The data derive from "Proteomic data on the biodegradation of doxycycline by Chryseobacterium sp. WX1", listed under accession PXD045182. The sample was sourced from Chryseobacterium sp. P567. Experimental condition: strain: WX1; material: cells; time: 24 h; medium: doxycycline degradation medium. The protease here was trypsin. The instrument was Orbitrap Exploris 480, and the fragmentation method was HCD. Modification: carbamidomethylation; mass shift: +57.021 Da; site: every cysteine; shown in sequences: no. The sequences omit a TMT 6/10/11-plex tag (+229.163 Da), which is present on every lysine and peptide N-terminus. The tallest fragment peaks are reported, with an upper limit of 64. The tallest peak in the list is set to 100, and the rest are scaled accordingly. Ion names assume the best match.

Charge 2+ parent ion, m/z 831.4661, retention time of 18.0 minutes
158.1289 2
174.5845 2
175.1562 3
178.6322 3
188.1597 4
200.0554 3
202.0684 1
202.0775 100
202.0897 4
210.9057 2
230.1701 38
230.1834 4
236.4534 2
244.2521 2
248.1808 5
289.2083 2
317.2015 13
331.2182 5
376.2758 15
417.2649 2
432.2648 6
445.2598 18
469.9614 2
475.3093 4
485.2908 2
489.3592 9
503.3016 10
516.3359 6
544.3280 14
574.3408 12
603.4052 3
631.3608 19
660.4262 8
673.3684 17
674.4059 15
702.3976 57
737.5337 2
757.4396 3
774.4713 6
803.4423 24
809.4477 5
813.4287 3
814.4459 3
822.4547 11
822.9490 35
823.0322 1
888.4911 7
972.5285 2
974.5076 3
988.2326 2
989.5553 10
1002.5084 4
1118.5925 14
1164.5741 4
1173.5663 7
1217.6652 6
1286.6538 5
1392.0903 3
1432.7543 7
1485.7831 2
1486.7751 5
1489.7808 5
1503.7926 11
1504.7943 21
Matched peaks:
376.2758 y1
489.3592 y2
603.4052 y3
660.4262 y4
774.4713 y5
989.5553 y7
1118.5925 y8
1217.6652 y9
317.2015 b1
445.2598 b2
544.3280 b3
673.3684 b4
1002.5084 b7
1173.5663 b9
1286.6538 b10
757.4396 y5-NH3
972.5285 y7-NH3
289.2083 a1
417.2649 a2
516.3359 a3
974.5076 a7
822.4547 prec-H2O^2+
822.9490 prec-NH3^2+
230.1701 tag ion
Proposed sequence: SQVETNNGNLK
Posterior probability: 99%
Next best: n/a
Elemental formula: C64[13C]8H122N18[15N]2O24
Calculated monoisotopic mass: 1660.9150 Da
Share of listed intensity explained: 40%
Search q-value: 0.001
Specificity: one end was not made by the enzyme
Order taken from the database: T5-N6